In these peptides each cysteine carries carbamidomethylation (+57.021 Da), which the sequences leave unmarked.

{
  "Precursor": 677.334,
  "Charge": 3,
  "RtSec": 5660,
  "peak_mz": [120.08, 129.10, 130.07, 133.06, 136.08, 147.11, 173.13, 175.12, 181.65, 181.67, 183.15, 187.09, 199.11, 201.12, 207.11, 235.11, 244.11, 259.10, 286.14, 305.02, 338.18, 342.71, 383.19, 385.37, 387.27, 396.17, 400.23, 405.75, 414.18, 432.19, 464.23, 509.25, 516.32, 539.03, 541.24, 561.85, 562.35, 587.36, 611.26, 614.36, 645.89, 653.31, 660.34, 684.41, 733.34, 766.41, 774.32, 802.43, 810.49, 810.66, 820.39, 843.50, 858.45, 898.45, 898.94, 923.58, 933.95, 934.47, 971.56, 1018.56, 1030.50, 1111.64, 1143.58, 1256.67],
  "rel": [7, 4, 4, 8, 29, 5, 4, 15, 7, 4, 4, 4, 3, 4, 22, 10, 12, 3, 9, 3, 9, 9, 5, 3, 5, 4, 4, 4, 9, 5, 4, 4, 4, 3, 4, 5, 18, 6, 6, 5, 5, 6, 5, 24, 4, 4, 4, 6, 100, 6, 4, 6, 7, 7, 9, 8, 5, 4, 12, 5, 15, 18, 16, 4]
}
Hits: {"YAAEMAHIIGCEPAEVLR": "very high, 99%"}
Mods: only the fixed ones
Calculated monoisotopic mass: 2028.9761 Da
Matched intensity: 33%
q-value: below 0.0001
Order not fixed by the main ion series: A3-H7, G10-E12, V16-L17
What each peak is: y1 175.12, y3 387.27, y4 516.32, y5 587.36, y6 684.41, y6²⁺ 342.71, y9 1030.50, y10 1143.58, y11 1256.67, y16²⁺ 898.45, y17²⁺ 933.95, b2 235.11, b7 774.32, a2 207.11, Y immonium 136.08, y16²⁺+i 898.94

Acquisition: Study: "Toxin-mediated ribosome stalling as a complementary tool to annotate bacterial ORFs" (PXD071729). Species of origin: Mycobacterium tuberculosis H37Rv. The protein sample was treated with trypsin for digestion. Tandem mass spectra were obtained on Orbitrap Eclipse.